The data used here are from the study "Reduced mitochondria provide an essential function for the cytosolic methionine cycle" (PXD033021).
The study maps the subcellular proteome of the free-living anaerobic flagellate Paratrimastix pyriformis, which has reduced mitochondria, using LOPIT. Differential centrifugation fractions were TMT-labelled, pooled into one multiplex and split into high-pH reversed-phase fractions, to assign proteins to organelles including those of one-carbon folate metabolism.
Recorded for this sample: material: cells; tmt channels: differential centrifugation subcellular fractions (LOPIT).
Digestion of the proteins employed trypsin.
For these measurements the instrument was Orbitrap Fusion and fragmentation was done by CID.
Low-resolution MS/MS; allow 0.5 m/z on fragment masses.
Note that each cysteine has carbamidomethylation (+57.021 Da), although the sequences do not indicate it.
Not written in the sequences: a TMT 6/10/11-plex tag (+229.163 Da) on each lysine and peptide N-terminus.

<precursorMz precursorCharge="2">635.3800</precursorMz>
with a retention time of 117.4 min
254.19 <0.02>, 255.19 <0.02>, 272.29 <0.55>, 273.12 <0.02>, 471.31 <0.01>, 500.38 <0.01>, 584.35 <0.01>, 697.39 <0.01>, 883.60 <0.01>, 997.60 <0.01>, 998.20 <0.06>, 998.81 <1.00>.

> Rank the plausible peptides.
QILLWDPR
Assignment confidence: high

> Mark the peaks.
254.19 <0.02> [y2-H2O+], 255.19 <0.02> [n/a], 272.29 <0.55> [y2+], 273.12 <0.02> [n/a], 471.31 <0.01> [b2+], 500.38 <0.01> [n/a], 584.35 <0.01> [b3+], 697.39 <0.01> [b4+], 883.60 <0.01> [b5+], 997.60 <0.01> [n/a], 998.20 <0.06> [n/a], 998.81 <1.00> [b6+].

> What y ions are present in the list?
y2.

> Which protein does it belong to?
Coronin (PAPYR_8225, A0ABQ8UB24), residues 288 to 295.